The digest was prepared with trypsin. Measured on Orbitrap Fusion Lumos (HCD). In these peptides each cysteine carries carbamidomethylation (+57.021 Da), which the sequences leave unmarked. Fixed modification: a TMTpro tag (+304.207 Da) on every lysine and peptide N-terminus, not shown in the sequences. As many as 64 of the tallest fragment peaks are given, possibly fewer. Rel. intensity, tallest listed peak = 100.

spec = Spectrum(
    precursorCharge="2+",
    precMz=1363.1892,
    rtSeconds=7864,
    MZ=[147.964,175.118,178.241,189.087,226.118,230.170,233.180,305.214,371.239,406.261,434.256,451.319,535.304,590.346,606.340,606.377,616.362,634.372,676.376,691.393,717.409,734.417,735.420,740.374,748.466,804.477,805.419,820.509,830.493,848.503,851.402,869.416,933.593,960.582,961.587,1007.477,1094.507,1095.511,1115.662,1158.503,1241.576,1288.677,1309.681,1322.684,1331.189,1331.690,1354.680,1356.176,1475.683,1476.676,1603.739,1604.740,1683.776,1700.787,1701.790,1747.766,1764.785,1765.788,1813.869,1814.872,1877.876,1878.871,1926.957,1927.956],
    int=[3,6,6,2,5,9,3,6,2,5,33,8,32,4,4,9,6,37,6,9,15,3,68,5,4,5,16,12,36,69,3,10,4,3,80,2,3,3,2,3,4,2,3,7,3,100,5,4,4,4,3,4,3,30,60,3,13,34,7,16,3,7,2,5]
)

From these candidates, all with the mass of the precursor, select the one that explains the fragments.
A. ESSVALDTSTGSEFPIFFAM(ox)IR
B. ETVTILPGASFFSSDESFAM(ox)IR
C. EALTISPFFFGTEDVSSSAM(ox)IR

B, peptide ETVTILPGASFFSSDESFAM(ox)IR.

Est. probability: 0.99
Labelled peaks:
175.118 → y(1)
740.374 → y(6)
869.416 → y(7)
1158.503 → y(10)
1764.785 → y(16)
1877.876 → y(17)
434.256 → b(1)
535.304 → b(2)
634.372 → b(3)
735.420 → b(4)
848.503 → b(5)
961.587 → b(6)
1115.662 → b(8)
371.239 → y(3)-CH4SO
676.376 → y(6)-CH4SO
805.419 → y(7)-CH4SO
851.402 → y(7)-H2O
1007.477 → y(9)-CH4SO
1094.507 → y(10)-CH4SO
1241.576 → y(11)-CH4SO
1475.683 → y(13)-CH4SO
1603.739 → y(15)-CH4SO
1700.787 → y(16)-CH4SO
1747.766 → y(16)-NH3
1813.869 → y(17)-CH4SO
1926.957 → y(18)-CH4SO
616.362 → b(3)-H2O
717.409 → b(4)-H2O
830.493 → b(5)-H2O
406.261 → a(1)
606.377 → a(3)
820.509 → a(5)
933.593 → a(6)
1331.189 → p-CH4SO 2+
1354.680 → p-NH3 2+
226.118 → internal PGA
305.214 → intact tag
1095.511 → y(10)-CH4SO isotope
1476.676 → y(13)-CH4SO isotope
1604.740 → y(15)-CH4SO isotope
1701.790 → y(16)-CH4SO isotope
1878.871 → y(17) isotope
1927.956 → y(18)-CH4SO isotope